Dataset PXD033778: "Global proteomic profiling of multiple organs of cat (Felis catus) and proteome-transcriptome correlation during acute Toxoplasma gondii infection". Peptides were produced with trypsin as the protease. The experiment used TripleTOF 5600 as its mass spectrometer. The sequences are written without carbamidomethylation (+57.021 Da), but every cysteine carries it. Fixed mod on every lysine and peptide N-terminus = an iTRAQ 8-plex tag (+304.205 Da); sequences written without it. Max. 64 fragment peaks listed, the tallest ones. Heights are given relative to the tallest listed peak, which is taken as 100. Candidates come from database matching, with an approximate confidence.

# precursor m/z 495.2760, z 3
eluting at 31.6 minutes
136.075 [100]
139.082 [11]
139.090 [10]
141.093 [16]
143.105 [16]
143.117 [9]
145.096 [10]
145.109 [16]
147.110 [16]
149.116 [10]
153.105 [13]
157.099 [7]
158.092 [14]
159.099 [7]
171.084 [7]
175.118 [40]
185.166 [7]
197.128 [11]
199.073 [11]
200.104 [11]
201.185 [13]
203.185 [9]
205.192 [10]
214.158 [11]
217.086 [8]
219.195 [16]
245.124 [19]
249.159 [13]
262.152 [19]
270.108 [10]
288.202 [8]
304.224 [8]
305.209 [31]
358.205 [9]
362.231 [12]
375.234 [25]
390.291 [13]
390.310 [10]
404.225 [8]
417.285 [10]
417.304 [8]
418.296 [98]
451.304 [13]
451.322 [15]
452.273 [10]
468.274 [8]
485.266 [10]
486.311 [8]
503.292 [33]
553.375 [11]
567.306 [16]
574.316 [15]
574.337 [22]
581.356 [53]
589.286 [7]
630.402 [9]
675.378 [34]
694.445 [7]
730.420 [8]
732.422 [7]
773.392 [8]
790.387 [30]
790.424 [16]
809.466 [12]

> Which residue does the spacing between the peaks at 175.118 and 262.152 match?
The gap equals 87.034 and corresponds to serine (S), which has a residue mass of 87.032.

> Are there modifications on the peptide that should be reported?
Nope.

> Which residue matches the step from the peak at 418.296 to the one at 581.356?
Delta = 163.060; match: tyrosine (Y) (residue mass 163.063).

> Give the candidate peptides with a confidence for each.
IYLDTAQISR (secure)

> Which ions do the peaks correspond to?
Y immonium: 136.075
y1-NH3: 158.092
y1: 175.118
AQ internal: 200.104
y2-NH3: 245.124
y2: 262.152
cleaved tag: 305.209
y3-NH3: 358.205
y3: 375.234
b1: 418.296
y4: 503.292
a2: 553.375
y5: 574.337
b2: 581.356
y6: 675.378
b3: 694.445
y7-NH3: 773.392
b4: 809.466

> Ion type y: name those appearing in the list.
y1, y2, y3, y4, y5 and y6.

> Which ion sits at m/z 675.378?
m/z 675.378, ion y6, the last 6 residues (TAQISR), charge 1+.